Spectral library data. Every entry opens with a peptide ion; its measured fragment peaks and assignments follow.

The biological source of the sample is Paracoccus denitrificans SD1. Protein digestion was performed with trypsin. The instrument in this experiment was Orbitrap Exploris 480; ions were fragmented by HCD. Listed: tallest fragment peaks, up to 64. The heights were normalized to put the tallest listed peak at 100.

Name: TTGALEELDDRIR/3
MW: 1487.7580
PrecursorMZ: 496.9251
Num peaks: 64
110.072 33
120.081 25
129.102 12
130.086 38
136.076 27
157.097 12
159.076 11
159.113 11
169.133 7
175.107 27 a2
175.119 26 y1
177.087 15
183.113 7
183.149 9
185.092 11 b2-18
185.165 9
197.128 15
203.103 29 b2
211.144 7
213.087 14
215.139 8
223.155 43
230.114 7 int. TGA
231.098 33
235.108 51
241.082 23
251.150 70
259.092 29
263.102 9
270.145 12
272.172 73
280.168 17 y4^2+
284.160 7
358.707 26
360.139 10
365.217 10
376.152 12
380.237 8
416.145 16
444.303 7 y3
447.272 17
458.746 11 y7^2+
466.267 15
476.249 15
484.224 7
516.294 18
523.268 14 y8^2+
534.304 28
540.783 8
541.278 7
577.148 10
579.810 22 y9^2+
604.813 9
613.321 9
615.342 19
615.835 10
633.374 17
643.838 100 y11^2+
655.337 9
655.830 8
694.362 24 y12^2+
716.409 24
734.427 8
863.463 8
Match confidence: 0.99

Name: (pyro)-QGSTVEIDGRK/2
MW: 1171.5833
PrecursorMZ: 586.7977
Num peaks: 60
84.045 6 a1
84.081 16 imm. K-17
86.097 29 imm. L/I
97.361 6
97.367 9
99.522 4
101.071 6 imm. Q
102.055 6 imm. E
104.053 47
110.072 41
116.095 5
129.102 20 y1-18
130.087 7 y1-17
136.066 5
136.076 22
143.118 25
147.113 35 y1
160.079 37
166.134 5
171.076 5
171.113 6
173.129 8 int. TV-28
175.119 25
201.124 6 int. TV
203.121 11
205.100 23
229.119 8 int. VE
232.141 8
233.096 7
276.167 6
311.134 9
321.120 15
324.132 5
339.129 63 b4-18
357.140 28 b4
360.234 38 y3
408.732 10 y7^2+
410.204 9
428.214 22 a5
438.196 33 b5-18
442.232 5
443.723 6
456.208 10 b5
457.255 5 y4-18
475.262 34 y4
476.258 6
565.308 9
569.290 8
577.789 9 parent-18^2+
585.153 5
641.259 5
666.355 18
699.377 20 y6-18
717.391 100 y6
732.376 7
816.459 19 y7
824.420 27
939.451 27
1003.504 8
1040.487 11
Match confidence: 0.99

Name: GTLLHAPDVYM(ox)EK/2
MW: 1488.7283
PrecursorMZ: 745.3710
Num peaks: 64
110.072 56 imm. H
129.102 33 y1-18
130.087 12 y1-17
136.076 17 imm. Y
147.113 25 y1
159.077 11 b2
175.119 12
181.109 8 int. HA-28
185.092 18 int. PD-28
185.165 24
204.135 10
209.103 44 int. HA
213.087 39 int. PD
213.159 10
251.150 19 int. LH
254.150 89 b3-18
258.144 16 y2-18
272.161 39 b3
274.187 8
275.171 13
276.153 13 y2
284.124 15 int. APD
322.188 11 int. LHA
328.188 10
341.147 7
357.250 7 a4
359.193 12 y3-64
385.246 7 b4
423.190 21 y3
476.299 7
477.287 9
494.309 35
521.255 21 y9-64^2+
522.310 40
541.270 12
553.253 42 y9^2+
565.346 20 a6
575.329 12 b6-18
577.799 8
586.252 15 y4
593.341 64 b6
610.297 8
621.327 11 y5-64
639.273 10
685.323 20 y5
704.371 9
713.373 47 parent-64^2+
736.359 17 parent-18^2+
736.876 15
804.377 7
805.427 9 b8
833.404 51 y7-64
897.402 100 y7
904.448 45 y8-64
968.439 61 y8
1041.499 30 y9-64
1067.560 12 b10
1091.577 8
1105.498 43 y9
1191.649 9
1206.509 15
1277.590 19
1278.611 8
1392.584 12
Match confidence: 0.99

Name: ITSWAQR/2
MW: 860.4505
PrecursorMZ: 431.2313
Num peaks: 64
69.071 3
69.337 2
69.341 2
70.066 28
72.081 20
73.048 6
74.061 16 imm. T
84.045 5 imm. Q-17
84.081 7
86.097 100 imm. L/I
88.040 5
91.058 15
93.055 2
97.364 2
98.985 6
101.072 2 imm. Q
102.055 3
104.053 3
110.072 19
115.086 2
116.071 2
120.081 15
129.102 14
130.086 4
136.076 5
142.123 7
143.082 2
147.113 5
149.045 2
157.134 10
159.091 2 imm. W
167.055 8
173.128 7
175.119 13 y1
183.150 2
185.092 2
185.129 8
185.165 2
187.108 6
187.145 13 a2
197.128 3 b2-18
200.139 2
201.123 2
208.953 4
215.138 10 b2
221.104 2
249.098 6
272.171 8
331.153 2
343.017 4
359.029 8
361.026 57
374.217 5 y3
389.249 2
399.235 2
416.746 2
460.287 2
557.340 2
560.289 2 y4
647.327 23 y5
675.349 2
676.344 6
747.383 2
748.373 10 y6
Match confidence: 0.99